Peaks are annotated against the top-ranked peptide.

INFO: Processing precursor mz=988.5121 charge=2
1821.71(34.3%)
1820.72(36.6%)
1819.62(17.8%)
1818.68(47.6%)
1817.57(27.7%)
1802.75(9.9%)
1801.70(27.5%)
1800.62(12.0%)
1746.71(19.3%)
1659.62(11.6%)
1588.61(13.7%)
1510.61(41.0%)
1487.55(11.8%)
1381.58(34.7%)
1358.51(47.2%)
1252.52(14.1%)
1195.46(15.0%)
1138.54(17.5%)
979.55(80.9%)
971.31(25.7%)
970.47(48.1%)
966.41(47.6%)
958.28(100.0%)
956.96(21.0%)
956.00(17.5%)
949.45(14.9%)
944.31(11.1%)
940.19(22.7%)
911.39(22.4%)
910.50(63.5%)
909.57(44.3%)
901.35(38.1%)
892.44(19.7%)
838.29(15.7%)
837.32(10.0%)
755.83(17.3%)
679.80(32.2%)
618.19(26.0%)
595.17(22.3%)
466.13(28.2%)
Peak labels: 466.13: y3, 595.17: y4, 838.29: y6, 1195.46: y7, 1358.51: y8, 679.80: y8++, 1487.55: y9, 1588.61: y10, 1659.62: y11, 618.19: b4, 1138.54: b6, 1252.52: b7, 1381.58: b8, 1510.61: b9, 755.83: b9++, 837.32: b10++, 1801.70: b11, 901.35: b11++, 892.44: b11-H2O++, 979.55: precursor-H2O++, 1802.75: b11 M+1
Top candidate: [TMT6plex]-SATEYK[TMT6plex]NEEYQR
Confidence: confident, 99%
Mods: a TMT 6/10/11-plex tag on the N-terminus and a TMT 6/10/11-plex tag on K6
Molecular formula: C80[13C]8H136N20[15N]2O29
Calculated mass: 1975.0053 Da
Mass error: +2.2 ppm
Matched intensity: 46%
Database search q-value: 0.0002
Protein: YTH domain-containing protein 1 (YTHDC1, Q96MU7)

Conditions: This one is from Homo sapiens. Proteomes of 54 non-small cell lung cancer cell lines, classed by measured migration speed, were profiled to find genes whose expression differs between fast- and slow-migrating cells. Cell lines were multiplexed with TMT10plex together with a pooled reference, and each plex was fractionated before LC-MS. Sample conditions: material: cultured cells (cell lysate); medium: RPMI with 10% FBS. The proteins had been digested by trypsin. Fragment spectra were generated by CID and measured on Orbitrap Fusion Lumos. Fragments were measured at unit resolution, so match them within 0.5 m/z.